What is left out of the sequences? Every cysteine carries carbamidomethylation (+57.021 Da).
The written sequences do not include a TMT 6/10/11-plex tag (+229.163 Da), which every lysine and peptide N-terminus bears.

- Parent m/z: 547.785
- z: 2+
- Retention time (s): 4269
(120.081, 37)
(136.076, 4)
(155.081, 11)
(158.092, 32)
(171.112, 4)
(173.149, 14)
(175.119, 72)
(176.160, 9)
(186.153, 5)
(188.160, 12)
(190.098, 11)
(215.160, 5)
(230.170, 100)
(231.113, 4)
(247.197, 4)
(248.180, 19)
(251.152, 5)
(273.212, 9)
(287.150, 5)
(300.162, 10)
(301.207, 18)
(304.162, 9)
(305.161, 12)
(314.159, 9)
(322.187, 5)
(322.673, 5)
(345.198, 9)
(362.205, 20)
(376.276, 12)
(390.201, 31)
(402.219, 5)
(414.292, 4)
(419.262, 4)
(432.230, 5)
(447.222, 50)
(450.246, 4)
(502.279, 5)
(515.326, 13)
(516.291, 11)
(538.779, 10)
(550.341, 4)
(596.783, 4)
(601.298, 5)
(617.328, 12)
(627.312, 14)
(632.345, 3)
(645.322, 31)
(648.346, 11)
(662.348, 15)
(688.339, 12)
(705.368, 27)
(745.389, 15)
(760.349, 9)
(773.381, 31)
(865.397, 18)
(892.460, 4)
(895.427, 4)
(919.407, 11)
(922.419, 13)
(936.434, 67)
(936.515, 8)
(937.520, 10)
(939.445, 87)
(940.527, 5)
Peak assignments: y_1 = 175.119, y_2 = 322.187, y_3 = 450.246, y_5 = 648.346, y_6 = 705.368, b_1 = 390.201, b_2 = 447.222, b_4 = 645.322, b_5 = 773.381, y_1-17 = 158.092, y_2-17 = 305.161, y_6-17 = 688.339, b_4-18 = 627.312, a_1 = 362.205, a_4 = 617.328, a_5 = 745.389, precursor-18(2+) = 538.779, Imm-F = 120.081, intact tag = 230.170
Peptide call: CGPTQFR
Confidence: fairly high, 95%
Elemental formula: C44[13C]4H76N13[15N]O13S
Explained intensity: 51%
Cleavages seen: 5 of 6
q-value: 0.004
Source protein: Basement membrane-specific heparan sulfate proteoglycan core protein (HSPG2, P98160)
Measured neutral mass: 1093.555 Da
Peptide ends: one end was not made by the enzyme

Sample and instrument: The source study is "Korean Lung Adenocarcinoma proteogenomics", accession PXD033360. The analysed material came from Homo sapiens. Conditions of this sample: material: lung tissue; clinical group: never-smoker lung adenocarcinoma without EGFR or ALK alteration; extract: tryptic peptides, high-pH reversed-phase fraction, global proteome; fraction: 12. Enzyme: trypsin. Mass spectrometer Q Exactive, fragmentation HCD.